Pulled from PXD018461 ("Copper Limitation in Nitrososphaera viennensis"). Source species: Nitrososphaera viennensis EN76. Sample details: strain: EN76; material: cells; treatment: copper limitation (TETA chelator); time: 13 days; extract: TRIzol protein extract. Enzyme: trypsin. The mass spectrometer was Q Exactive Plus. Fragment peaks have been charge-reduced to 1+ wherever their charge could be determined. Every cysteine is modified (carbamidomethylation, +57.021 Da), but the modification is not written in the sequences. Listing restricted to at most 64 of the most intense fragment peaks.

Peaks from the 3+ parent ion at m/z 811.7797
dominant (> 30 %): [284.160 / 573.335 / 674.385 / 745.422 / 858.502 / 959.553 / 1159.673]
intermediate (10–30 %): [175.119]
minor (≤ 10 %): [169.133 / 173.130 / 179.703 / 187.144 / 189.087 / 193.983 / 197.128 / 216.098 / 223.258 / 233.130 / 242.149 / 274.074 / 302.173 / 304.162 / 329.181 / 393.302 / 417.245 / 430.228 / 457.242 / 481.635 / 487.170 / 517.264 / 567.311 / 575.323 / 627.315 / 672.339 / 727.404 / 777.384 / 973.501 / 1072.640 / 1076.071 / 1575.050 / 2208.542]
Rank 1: STIQSPYPVSTLSLTIATGVLER 99%
PTMs: none
Elemental formula: C108H181N27O36
Theoretical neutral mass: 2432.3163 Da
Precursor error: +0.4 ppm
Intensity explained: 88%
Bonds covered: 16 of 22
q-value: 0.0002
Protein: Histidinol-phosphate aminotransferase (hisC, A0A060HT08)
Residues: 246-268
Observed mass: 2432.317 Da
Order taken from the database: S1-T2, P6-Y7, P8-V9, S10-L12, G19-V20
Interpreted peaks:
| m/z | ion |
|---|---|
| 169.133 | internal PV-CO |
| 175.119 | y1 |
| 189.087 | b2 |
| 197.128 | internal PV |
| 216.098 | internal QS |
| 242.149 | internal IQ |
| 284.160 | b3-H2O |
| 302.173 | b3 |
| 304.162 | y2 |
| 329.181 | y6-NH3^2 |
| 417.245 | y3 |
| 430.228 | b4 |
| 457.242 | internal PYPV |
| 517.264 | b5 |
| 573.335 | y5 |
| 674.385 | y6 |
| 727.404 | y7-H2O |
| 745.422 | y7 |
| 777.384 | b7 |
| 858.502 | y8 |
| 959.553 | y9 |
| 973.501 | b9 |
| 1072.640 | y10 |
| 1159.673 | y11 |